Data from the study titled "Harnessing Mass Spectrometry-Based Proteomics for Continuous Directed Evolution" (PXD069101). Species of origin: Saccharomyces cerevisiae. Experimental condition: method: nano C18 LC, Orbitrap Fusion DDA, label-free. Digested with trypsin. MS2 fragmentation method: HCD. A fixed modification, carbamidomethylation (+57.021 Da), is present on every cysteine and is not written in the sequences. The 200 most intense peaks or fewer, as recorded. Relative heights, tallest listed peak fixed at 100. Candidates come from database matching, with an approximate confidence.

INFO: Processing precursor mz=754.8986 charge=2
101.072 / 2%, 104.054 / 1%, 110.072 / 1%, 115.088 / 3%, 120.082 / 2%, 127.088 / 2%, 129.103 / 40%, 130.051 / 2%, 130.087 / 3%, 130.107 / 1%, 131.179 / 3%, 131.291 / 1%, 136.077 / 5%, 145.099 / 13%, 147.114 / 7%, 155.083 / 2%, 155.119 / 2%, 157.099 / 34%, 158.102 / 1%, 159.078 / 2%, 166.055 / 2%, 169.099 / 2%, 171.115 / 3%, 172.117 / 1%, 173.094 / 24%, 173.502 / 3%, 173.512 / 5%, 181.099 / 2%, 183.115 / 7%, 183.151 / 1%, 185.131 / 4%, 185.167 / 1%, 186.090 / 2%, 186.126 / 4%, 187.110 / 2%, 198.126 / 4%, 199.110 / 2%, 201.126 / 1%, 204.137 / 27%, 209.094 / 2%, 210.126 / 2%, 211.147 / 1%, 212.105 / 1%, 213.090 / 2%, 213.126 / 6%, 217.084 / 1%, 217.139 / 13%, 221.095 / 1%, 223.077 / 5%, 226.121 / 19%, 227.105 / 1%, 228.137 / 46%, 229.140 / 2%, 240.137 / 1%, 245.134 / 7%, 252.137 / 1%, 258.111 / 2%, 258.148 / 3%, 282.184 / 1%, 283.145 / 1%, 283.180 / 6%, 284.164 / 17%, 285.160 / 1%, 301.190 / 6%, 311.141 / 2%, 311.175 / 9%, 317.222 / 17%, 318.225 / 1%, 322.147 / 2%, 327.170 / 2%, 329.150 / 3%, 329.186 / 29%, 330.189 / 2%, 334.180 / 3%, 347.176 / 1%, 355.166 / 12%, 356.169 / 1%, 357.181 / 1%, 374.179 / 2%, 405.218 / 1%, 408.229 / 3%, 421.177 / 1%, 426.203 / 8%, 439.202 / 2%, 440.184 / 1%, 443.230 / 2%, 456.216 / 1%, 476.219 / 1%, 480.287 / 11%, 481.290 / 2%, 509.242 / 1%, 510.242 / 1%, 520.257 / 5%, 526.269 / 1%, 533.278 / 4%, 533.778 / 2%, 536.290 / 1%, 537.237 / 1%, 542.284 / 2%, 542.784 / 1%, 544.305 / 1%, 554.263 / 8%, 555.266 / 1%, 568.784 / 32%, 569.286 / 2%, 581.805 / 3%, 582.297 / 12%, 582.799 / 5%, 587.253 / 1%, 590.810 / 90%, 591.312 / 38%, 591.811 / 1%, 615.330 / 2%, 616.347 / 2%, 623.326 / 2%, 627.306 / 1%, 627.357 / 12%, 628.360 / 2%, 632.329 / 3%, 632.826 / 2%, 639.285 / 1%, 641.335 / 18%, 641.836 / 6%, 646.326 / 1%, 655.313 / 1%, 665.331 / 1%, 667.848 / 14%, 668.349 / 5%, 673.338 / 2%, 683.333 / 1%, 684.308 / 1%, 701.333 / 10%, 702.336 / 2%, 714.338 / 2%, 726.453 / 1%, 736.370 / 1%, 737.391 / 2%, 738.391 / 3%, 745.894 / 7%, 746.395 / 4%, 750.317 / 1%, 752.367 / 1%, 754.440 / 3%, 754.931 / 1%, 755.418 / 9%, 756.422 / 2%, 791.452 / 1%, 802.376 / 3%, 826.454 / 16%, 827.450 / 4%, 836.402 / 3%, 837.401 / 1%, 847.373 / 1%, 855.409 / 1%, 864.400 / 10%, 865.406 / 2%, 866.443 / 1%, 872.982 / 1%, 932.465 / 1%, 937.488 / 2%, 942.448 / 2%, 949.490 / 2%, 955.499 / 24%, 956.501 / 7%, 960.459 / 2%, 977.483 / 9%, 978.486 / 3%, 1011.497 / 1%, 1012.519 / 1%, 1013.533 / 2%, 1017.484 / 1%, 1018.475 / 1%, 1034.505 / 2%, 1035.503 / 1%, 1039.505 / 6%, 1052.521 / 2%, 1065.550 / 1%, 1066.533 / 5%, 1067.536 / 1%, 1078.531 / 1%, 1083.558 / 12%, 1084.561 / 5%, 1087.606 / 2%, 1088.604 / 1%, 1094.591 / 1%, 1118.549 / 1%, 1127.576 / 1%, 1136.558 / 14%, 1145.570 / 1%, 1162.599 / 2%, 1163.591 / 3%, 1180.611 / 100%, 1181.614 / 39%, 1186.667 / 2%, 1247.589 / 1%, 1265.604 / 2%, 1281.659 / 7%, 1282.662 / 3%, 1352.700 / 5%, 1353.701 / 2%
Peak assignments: 101.072: imm(Q), 120.082: imm(F), 129.103: a2+, 130.087: y1-NH3+, 130.107: a2+ 13C, 136.077: imm(Y), 145.099: AT-CO internal, 147.114: y1+, 155.083: AT-H2O internal, 157.099: b2+, 158.102: b2+ 13C, 171.115: VA internal, 173.094: AT internal, 181.099: TP-H2O internal, 186.126: y2-H2O+, 187.110: y2-NH3+, 198.126: PQ-CO internal, 199.110: TP internal, 204.137: y2+, 210.126: b3-H2O+, 226.121: PQ internal, 228.137: b3+, 229.140: b3+ 13C, 258.111: QE internal, 283.145: FY-CO internal, 301.190: a4+, 311.141: FY internal, 311.175: b4-H2O+, 317.222: y3+, 318.225: y3+ 13C, 327.170: TPQ internal, 329.150: QEA internal, 329.186: b4+, 330.189: b4+ 13C, 334.180: YLG internal, 347.176: AQF internal, 355.166: PQE internal, 356.169: PQE internal 13C, 405.218: y7-NH3++, 408.229: b5-H2O+, 426.203: PQEA internal, 439.202: QFY internal, 456.216: TPQE internal, 476.219: EAQF internal, 480.287: y4+, 481.290: y4+ 13C, 510.242: AQFY internal, 533.278: y9-H2O++, 533.778: y9-H2O++ 13C, 536.290: b6-H2O+, 542.284: y9++, 542.784: y9++ 13C, 554.263: PQEAQ internal, 555.266: PQEAQ internal 13C, 581.805: y10-H2O++, 582.297: y10-NH3++, 582.799: y10-NH3++ 13C, 590.810: y10++, 591.312: y10++ 13C, 591.811: y10++ 13C2, 627.357: y5+, 628.360: y5+ 13C, 632.329: y11-H2O++, 632.826: y11-H2O++ 13C, 641.335: y11++, 641.836: y11++ 13C, 665.331: b7-H2O+, 667.848: y12-H2O++, 668.349: y12-H2O++ 13C, 701.333: PQEAQF internal, 702.336: PQEAQF internal 13C, 736.370: b8-H2O+, 738.391: y6-NH3+, 745.894: p-H2O++, 746.395: p-H2O++ 13C, 826.454: y7+, 937.488: y8-H2O+, 955.499: y8+, 956.501: y8+ 13C, 1011.497: b10-H2O+, 1065.550: y9-H2O+, 1066.533: y9-NH3+, 1067.536: y9-NH3+ 13C, 1083.558: y9+, 1084.561: y9+ 13C, 1162.599: y10-H2O+, 1163.591: y10-NH3+, 1180.611: y10+, 1181.614: y10+ 13C, 1281.659: y11+, 1282.662: y11+ 13C, 1352.700: y12+, 1353.701: y12+ 13C
Interpretation: GVATPQEAQFYLGK
Confidence: 99%
Formula: C69H105N17O21
Monoisotopic mass: 1507.7671 Da
Explained intensity: 74%
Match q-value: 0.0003
From protein: Large ribosomal subunit protein eL33B (RPL33B, P41056)
Position in protein: 34-47
Measured neutral mass: 1507.783 Da
Peptide ends: one end was not made by the enzyme
Order not fixed by the main ion series: G1-V2, A8-Q9